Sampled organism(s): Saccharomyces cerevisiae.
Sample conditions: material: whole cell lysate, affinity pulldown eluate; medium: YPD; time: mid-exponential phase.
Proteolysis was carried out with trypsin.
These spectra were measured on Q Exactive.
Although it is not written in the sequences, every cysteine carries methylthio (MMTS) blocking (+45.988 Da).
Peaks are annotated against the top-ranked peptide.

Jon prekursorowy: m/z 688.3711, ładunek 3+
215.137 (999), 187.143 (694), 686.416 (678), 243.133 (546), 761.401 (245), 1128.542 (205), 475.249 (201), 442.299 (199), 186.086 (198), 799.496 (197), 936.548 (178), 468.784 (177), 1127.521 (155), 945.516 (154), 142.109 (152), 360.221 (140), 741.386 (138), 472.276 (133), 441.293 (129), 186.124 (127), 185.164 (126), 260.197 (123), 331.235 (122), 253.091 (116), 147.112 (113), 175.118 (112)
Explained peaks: y1 147.112 | y2 260.197 | y3 331.235 | y6 686.416 | y7 799.496 | y8 936.548 | y8++ 468.784 | b2 243.133 | b9 1127.521 | a2 215.137 | internal NA 186.086 | internal DH 253.091
Candidates, best first:
#1 LEYDHLELNHLLQNALK (prob. 90%)
Modifications: none
Formula: C93H147N25O28
Monoisotopic mass: 2062.0847 Da
Matched intensity: 57%
Backbone bonds with an ion: 7 of 16
Measured neutral mass: 2062.091 Da
Order not shown by the fragments: L1-E2, Y3-N9, L12-N14